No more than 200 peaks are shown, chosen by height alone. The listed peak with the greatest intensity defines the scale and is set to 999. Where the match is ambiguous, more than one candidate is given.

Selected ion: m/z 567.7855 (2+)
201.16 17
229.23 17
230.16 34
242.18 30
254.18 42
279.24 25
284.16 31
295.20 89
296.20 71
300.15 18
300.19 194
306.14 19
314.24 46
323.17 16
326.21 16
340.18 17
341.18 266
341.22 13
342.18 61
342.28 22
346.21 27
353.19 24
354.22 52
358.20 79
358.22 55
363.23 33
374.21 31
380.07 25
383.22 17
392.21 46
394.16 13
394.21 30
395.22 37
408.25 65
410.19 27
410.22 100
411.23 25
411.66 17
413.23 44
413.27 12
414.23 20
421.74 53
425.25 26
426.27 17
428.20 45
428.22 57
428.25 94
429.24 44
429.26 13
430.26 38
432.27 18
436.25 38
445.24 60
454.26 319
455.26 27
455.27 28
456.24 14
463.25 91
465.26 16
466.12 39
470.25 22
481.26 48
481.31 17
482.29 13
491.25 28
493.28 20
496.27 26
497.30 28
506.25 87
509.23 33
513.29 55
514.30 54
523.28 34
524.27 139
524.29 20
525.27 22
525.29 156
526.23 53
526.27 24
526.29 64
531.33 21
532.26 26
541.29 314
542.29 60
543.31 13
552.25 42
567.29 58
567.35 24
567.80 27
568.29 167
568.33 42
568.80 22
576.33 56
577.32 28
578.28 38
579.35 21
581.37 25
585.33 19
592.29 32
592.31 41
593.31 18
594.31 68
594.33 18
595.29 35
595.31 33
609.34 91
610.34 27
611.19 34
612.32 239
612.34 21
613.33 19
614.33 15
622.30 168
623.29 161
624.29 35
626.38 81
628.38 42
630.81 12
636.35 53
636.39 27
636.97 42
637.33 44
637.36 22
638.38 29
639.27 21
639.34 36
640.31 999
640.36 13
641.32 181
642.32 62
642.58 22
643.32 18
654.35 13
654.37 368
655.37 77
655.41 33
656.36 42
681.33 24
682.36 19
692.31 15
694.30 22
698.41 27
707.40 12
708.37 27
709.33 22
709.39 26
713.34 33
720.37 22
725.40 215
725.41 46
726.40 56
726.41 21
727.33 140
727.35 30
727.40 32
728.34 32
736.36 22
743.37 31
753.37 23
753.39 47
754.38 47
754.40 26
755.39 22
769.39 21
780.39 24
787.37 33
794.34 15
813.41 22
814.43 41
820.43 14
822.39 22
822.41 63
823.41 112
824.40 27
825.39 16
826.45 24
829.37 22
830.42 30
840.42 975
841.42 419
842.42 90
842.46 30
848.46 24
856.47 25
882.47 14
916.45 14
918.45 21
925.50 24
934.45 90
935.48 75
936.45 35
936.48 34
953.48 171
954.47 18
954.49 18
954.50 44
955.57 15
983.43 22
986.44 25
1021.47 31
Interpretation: ISPDQLADLY, 99%
Formula: C51H79N11O18
Calculated monoisotopic mass: 1133.5605 Da
Precursor error: -3.5 ppm
Bond coverage: 8 of 9
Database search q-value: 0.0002
Protein match: Alpha-enolase (ENO1, P06733)
Residues: 271-280
Precursor neutral mass: 1133.556 Da
Order not fixed by the main ion series: P3-D4
Fragment matches: 295.20 [y2]; 410.22 [y3]; 481.26 [y4]; 594.31 [y5]; 934.45 [y8]; 1021.47 [y9]; 413.23 [b4]; 541.29 [b5]; 654.37 [b6]; 725.40 [b7]; 840.42 [b8]; 953.48 [b9]; 463.25 [y4-H2O]; 576.33 [y5-H2O]; 395.22 [b4-H2O]; 523.28 [b5-H2O]; 524.27 [b5-NH3]; 636.35 [b6-H2O]; 708.37 [b7-NH3]; 822.41 [b8-H2O]; 823.41 [b8-NH3]; 626.38 [a6]; 411.23 [y3 iso1]; 542.29 [b5 iso1]; 577.32 [y5-H2O iso1]; 655.37 [b6 iso1]; 824.40 [b8-NH3 iso1]; 841.42 [b8 iso1]; 954.47 [b9 iso1]

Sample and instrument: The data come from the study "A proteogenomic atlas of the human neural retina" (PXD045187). Taxon: Homo sapiens. The sample: material: neural retina; clinical group: healthy (no visual impairment). The digest was prepared with chymotrypsin. The data come from timsTOF Pro 2. Low-resolution MS/MS; allow 0.5 m/z on fragment masses.